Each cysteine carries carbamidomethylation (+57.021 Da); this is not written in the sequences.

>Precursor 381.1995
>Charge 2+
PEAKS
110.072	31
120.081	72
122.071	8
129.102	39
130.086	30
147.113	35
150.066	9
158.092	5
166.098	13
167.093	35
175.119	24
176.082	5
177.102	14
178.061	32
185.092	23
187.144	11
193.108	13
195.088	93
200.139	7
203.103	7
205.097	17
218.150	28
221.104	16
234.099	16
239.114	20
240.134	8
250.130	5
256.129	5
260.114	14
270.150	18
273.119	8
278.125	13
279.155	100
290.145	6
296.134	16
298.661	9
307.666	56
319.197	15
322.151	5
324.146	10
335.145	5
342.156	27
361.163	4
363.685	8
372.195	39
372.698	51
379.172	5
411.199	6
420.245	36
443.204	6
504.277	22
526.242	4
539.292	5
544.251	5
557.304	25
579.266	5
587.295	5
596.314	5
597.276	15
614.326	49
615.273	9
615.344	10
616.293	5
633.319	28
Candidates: {"FGHTTAK": "99%"}
Modifications: none
Formula: C34H52N10O10
Calculated monoisotopic mass: 760.3868 Da
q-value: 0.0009
Precursor neutral mass: 760.384 Da
Order not shown by the fragments: none
Peak labels:
mz,ion
147.113,y1
218.150,y2
319.197,y3
420.245,y4
557.304,y5
279.155,y5^2+
614.326,y6
307.666,y6^2+
205.097,b2
342.156,b3
443.204,b4
544.251,b5
129.102,y1-18
130.086,y1-17
200.139,y2-18
539.292,y5-18
270.150,y5-18^2+
596.314,y6-18
298.661,y6-18^2+
324.146,b3-18
526.242,b5-18
597.276,b6-18
177.102,a2
372.195,prec-18^2+
167.093,int. GH-28
185.092,int. TT-18
195.088,int. GH
203.103,int. TT
221.104,int. HT-18
239.114,int. HT
278.125,int. GHT-18
296.134,int. GHT
411.199,int. HTTA
110.072,imm. H
120.081,imm. F

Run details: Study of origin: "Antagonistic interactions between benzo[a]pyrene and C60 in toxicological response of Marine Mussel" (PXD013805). Organism(s): Mytilus galloprovincialis. Marine mussels were exposed for 3 days to benzo[a]pyrene, fullerene (nC60) or mixtures of benzo[a]pyrene with 1 mg/L nC60, against a DMSO vehicle control, to study the interaction of the two contaminants. Label-free shotgun proteomics of digestive gland tissue (3 pooled mussels per replicate) was used alongside DNA damage biomarkers and chemical uptake measurements. Conditions of this sample: material: digestive gland. Cleavage enzyme: trypsin. The instrument in this experiment was LTQ Orbitrap Velos.